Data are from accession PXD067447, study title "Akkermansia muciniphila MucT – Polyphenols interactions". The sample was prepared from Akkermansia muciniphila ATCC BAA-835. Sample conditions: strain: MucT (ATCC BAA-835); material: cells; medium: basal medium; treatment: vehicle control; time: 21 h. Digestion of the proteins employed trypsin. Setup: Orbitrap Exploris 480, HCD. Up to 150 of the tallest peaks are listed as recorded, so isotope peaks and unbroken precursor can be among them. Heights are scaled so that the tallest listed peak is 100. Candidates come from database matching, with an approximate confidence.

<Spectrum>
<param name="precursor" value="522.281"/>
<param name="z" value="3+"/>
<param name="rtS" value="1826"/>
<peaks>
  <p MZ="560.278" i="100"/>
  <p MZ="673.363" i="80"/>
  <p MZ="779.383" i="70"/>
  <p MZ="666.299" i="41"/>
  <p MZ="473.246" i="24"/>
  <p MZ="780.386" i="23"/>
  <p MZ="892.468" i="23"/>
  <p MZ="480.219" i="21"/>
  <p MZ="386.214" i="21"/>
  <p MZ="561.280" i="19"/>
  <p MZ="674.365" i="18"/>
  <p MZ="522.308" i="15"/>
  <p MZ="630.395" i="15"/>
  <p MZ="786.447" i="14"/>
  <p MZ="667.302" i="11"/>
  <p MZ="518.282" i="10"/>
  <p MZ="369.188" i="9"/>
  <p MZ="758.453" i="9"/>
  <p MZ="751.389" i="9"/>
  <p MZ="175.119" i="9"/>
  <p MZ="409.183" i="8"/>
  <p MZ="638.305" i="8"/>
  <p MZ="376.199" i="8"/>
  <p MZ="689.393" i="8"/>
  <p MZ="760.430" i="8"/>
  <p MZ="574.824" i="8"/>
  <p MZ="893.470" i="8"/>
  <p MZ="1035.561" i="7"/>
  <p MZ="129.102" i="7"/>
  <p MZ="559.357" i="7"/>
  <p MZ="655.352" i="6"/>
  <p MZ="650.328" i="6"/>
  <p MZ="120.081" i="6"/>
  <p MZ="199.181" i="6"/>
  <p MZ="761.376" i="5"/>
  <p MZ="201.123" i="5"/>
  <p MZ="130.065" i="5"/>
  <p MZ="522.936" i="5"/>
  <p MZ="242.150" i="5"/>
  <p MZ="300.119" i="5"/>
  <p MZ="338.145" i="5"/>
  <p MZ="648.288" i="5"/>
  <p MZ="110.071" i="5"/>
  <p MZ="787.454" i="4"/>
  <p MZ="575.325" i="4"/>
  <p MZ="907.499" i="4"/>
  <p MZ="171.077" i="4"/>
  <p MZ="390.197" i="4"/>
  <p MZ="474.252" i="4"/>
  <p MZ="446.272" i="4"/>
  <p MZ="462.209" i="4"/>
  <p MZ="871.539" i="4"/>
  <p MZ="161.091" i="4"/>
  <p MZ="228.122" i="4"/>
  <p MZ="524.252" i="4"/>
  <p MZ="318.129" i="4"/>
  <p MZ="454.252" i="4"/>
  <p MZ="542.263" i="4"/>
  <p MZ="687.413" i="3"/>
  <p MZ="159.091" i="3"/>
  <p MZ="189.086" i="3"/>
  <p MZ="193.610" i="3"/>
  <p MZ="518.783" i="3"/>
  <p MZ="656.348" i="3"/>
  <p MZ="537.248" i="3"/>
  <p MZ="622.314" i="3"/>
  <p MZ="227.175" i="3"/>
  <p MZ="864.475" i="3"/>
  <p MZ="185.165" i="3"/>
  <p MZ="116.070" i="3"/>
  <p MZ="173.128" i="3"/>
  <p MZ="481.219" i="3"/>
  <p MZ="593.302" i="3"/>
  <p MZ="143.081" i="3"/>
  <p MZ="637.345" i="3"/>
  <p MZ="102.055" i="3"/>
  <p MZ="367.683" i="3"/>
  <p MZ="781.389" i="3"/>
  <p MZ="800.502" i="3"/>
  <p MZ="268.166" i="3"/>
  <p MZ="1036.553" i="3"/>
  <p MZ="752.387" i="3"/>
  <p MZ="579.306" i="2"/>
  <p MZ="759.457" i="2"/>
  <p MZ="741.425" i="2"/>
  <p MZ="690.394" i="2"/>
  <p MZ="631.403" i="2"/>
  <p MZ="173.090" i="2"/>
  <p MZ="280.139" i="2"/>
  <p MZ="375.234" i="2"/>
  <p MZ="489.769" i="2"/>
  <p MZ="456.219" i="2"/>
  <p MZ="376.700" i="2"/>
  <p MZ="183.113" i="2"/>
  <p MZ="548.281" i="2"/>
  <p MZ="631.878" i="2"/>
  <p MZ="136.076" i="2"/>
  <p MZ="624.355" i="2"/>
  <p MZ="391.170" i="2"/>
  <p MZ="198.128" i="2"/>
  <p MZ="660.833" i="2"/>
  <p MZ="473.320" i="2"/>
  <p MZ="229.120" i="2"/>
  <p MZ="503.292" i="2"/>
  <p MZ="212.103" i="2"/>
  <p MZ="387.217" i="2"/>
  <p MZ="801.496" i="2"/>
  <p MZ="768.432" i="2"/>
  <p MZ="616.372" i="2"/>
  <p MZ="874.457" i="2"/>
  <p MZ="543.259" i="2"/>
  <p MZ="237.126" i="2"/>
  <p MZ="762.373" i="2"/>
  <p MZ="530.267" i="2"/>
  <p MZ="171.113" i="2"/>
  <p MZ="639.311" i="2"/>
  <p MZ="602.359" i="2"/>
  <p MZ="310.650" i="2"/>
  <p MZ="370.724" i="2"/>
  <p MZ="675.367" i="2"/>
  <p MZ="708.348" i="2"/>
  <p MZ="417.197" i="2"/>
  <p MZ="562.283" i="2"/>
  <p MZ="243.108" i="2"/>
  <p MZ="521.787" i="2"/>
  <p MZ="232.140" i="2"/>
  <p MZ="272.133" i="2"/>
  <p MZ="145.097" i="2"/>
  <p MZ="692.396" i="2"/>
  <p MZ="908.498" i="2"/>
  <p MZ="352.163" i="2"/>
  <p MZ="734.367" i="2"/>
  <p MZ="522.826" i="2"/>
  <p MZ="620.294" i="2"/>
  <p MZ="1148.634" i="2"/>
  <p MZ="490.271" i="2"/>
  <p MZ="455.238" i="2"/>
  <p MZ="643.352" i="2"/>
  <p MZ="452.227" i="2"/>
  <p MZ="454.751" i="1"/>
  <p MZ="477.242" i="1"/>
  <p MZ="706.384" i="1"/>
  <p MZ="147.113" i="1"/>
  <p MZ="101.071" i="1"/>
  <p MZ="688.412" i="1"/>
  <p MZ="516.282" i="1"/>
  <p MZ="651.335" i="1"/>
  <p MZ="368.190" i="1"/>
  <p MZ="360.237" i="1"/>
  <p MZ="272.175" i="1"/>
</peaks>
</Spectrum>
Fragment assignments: 175.119 -> y1 +R, 232.140 -> y2 +G, 360.237 -> y3 +K, 473.320 -> y4 +L, 602.359 -> y5 +E, 689.393 -> y6 +S, 760.430 -> y7 +A, 907.499 -> y8 +F, 454.252 -> y8^2, 489.769 -> y9^2 +A, 1035.561 -> y10 +G, 518.282 -> y10^2, 1148.634 -> y11 +I, 574.824 -> y11^2, 624.355 -> y12^2 +V, 189.086 -> b2 +ST, 318.129 -> b3 +E, 417.197 -> b4 +V, 171.077 -> b2-18, 300.119 -> b3-18, 161.091 -> a2, 516.282 -> precursor-18^3, 102.055 -> Imm-E, 120.081 -> Imm-F, 454.751 -> y8^2+i, 490.271 -> y9^2+i, 518.783 -> y10^2+i, 575.325 -> y11^2+i, 690.394 -> y6+i, 908.498 -> y8+i
Possible sequences:
  STEVIGAFASELKGR: highly likely, 90%
Molecular formula: C68H113N19O23
Calculated mass: 1563.8257 Da
Cleavages seen: 13 of 14
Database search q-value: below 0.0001
Source protein: Dihydroorotate dehydrogenase (quinone) (pyrD, B2UNA2)
Position in protein: 279-293
Protein's organism: Akkermansia muciniphila
Observed mass: 1563.821 Da
Looks chimeric with: EAHAAWLILSSPNR/3 at m/z 522.28, with 338.145 -> b3, 386.214 -> y3, 409.183 -> b4, 473.246 -> y4, 480.219 -> b5, 560.278 -> y5, 666.299 -> b6, 673.363 -> y6, 779.383 -> b7, 786.447 -> y7, 892.468 -> b8